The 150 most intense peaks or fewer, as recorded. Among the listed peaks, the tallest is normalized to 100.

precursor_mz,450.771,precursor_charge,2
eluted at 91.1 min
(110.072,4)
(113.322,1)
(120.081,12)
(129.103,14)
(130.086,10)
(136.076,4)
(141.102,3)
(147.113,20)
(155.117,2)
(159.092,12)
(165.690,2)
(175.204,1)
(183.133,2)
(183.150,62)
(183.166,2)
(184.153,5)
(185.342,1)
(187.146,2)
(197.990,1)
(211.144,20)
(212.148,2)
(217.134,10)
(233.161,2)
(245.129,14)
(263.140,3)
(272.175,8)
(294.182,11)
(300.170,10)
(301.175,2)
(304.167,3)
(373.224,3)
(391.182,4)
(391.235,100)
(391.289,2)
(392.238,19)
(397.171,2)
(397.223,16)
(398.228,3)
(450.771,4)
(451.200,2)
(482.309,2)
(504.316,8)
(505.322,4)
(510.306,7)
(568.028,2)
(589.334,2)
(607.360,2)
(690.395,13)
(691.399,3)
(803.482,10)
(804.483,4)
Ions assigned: 147.113: y1, 294.182: y2, 391.235: y3, 504.316: y4, 690.395: y5, 803.482: y6, 211.144: b2, 397.223: b3, 510.306: b4, 607.360: b5, 129.103: y1-18, 130.086: y1-17, 373.224: y3-18, 183.150: a2, 450.771: precursor^2+, 217.134: internal-PF-28, 245.129: internal-PF, 272.175: internal-LW-28, 300.170: internal-LW, 120.081: Imm-F, 159.092: Imm-W, 184.153: a2 iso1, 212.148: b2 iso1, 301.175: internal-LW iso1, 392.238: y3 iso1, 398.228: b3 iso1, 505.322: y4 iso1, 691.399: y5 iso1, 804.483: y6 iso1
Peptide call: PLWIPFK
Match confidence: confident
Modifications: none
Molecular formula: C48H69N9O8
Monoisotopic mass: 899.5269 Da
Cleavages seen: 6 of 6
Organism: Homo sapiens
Observed mass: 899.527 Da

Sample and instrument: The origin of the sample is Homo sapiens. Proteins were proteolysed with trypsin. Fragmentation was carried out by HCD, with Q Exactive as the instrument.